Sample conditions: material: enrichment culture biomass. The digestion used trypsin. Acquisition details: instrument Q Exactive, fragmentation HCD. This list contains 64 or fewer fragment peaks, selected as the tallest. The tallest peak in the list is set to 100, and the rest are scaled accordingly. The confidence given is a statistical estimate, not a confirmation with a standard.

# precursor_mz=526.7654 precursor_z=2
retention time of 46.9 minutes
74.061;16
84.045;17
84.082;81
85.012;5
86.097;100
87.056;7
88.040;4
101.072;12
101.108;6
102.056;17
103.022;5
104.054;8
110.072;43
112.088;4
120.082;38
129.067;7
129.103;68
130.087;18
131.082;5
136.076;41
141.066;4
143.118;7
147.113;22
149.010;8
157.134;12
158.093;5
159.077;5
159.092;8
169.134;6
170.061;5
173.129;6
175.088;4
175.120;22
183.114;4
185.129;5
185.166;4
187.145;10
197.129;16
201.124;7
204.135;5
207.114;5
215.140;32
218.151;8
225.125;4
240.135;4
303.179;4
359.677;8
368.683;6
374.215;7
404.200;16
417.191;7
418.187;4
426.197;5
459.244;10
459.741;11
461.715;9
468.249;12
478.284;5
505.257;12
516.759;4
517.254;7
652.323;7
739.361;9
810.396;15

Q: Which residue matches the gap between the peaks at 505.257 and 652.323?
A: A difference of 147.066 is observed; it matches phenylalanine (F), residue mass 147.068.

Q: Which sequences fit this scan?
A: EIASFMAQR (99%)

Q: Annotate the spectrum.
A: 86.097 [immonium L/I] | 120.082 [immonium F] | 215.140 [a2] | 175.120 [y1] | 84.045 [immonium E-H2O] | 102.056 [a1] | 810.396 [y7] | 505.257 [y4] | 101.072 [immonium Q] | 739.361 [y6] | 104.054 [immonium M] | 374.215 [y3] | 652.323 [y5] | 158.093 [y1-NH3] | 112.088 [immonium R-NH3] | 225.125 [b2-H2O] | 303.179 [y2]

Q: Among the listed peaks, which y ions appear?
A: y1, y2, y3, y4, y5, y6 and y7.

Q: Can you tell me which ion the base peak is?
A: Assignment for m/z 86.097: immonium L/I, i.e. the immonium ion of leucine or isoleucine.

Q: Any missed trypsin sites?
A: None present.

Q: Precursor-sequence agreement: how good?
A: Calc. m/z 526.7633, error +4.0 ppm.